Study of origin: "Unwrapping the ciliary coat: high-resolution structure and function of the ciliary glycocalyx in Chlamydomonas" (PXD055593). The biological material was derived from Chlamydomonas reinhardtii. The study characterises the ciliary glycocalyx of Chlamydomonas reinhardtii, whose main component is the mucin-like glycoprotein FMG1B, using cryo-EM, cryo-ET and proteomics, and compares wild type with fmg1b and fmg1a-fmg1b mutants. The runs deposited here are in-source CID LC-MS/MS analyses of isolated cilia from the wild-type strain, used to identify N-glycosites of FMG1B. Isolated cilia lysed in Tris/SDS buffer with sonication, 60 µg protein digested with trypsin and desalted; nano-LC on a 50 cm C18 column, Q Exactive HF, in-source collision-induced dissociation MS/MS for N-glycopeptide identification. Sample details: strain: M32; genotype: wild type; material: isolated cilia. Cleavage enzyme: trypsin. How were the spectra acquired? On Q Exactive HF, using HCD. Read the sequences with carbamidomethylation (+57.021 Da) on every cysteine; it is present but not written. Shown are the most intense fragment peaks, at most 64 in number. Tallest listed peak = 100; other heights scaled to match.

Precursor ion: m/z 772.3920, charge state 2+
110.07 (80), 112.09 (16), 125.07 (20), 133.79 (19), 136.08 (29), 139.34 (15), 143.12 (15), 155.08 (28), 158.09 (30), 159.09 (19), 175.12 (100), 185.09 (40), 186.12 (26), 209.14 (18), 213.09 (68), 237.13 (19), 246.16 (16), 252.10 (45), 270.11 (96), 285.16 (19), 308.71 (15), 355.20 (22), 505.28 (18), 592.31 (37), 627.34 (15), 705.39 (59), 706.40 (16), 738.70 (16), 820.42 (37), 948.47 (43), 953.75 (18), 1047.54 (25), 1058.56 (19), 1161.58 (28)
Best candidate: DPGLNVQDISGTTAR
Posterior probability: 99%
PTMs: none | Monoisotopic mass: 1542.7638 Da | Mass error: +3.7 ppm | Cleavages seen: 11 of 14 | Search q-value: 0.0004 | Source protein: Uncharacterized protein (CHLRE_15g640000v5, A0A2K3CWN0) | Position in protein: 225-239 | Observed mass: 1542.769 Da | Order taken from the database: D1-P2, G11-T13
Fragment assignments:
| m/z | ion |
|---|---|
| 175.12 | y1 |
| 270.11 | b3 |
| 213.09 | b2 |
| 705.39 | y7 |
| 252.10 | b3-H2O |
| 948.47 | y9 |
| 185.09 | a2 |
| 820.42 | y8 |
| 592.31 | y6 |
| 158.09 | y1-NH3 |
| 155.08 | int. PG |
| 1161.58 | y11 |
| 1047.54 | y10 |
| 285.16 | int. GLN |
| 505.28 | y5 |
| 246.16 | y2 |